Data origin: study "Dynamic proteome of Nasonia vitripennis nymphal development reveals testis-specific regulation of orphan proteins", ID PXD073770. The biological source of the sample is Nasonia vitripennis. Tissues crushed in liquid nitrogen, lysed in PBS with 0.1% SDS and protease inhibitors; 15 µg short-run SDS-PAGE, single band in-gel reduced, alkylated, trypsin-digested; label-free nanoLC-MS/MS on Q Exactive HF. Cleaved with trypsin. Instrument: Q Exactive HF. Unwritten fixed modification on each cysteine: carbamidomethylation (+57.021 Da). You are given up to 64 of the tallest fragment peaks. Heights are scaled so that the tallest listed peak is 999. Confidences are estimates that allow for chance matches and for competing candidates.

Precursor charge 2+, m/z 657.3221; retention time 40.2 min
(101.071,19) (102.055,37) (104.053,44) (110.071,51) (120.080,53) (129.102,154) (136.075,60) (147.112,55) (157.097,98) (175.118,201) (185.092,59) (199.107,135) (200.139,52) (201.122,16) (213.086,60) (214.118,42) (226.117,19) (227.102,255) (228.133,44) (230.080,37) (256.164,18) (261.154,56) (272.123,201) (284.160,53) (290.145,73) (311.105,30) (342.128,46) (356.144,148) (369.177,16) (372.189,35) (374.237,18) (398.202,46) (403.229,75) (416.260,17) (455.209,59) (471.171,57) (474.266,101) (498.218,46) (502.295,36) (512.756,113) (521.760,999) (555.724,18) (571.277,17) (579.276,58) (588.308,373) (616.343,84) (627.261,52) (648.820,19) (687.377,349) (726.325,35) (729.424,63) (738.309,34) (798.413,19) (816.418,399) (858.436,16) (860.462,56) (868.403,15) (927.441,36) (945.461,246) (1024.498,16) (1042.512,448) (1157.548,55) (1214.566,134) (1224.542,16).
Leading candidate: VGDPEEVNALDR (prob. 99%)
Chemical formula: C54H88N16O22
Precursor mass error: +2.8 ppm
Intensity explained: 82%
Cleavages seen: 11 of 11
Protein's organism: Nasonia vitripennis
Residues the ladder does not order: none
Identified fragments:
immonium E 102.055
a2 129.102
b2 157.097
y1 175.118
internal DP-CO 185.092
internal PE-CO 199.107
internal DP 213.086
internal VN 214.118
internal PE 227.102
b3 272.123
y2 290.145
internal DPE 342.128
internal PEE 356.144
b4 369.177
y3 403.229
internal PEEV 455.209
internal DPEE 471.171
y4 474.266
b5 498.218
y9-H2O^2+ 512.756
y9^2+ 521.760
y5-NH3 571.277
y10^2+ 579.276
y5 588.308
b6 627.261
y6 687.377
b7 726.325
y7-H2O 798.413
y7 816.418
y8 945.461
b10 1024.498
y9 1042.512
y10 1157.548
y11 1214.566
Looks chimeric with: M[Oxidation]SM[Oxidation]KEVDEQMLNIQNK (3+), giving y1 147.112, y2 261.154, y4 502.295, y5 616.343, y6 729.424, y7 860.462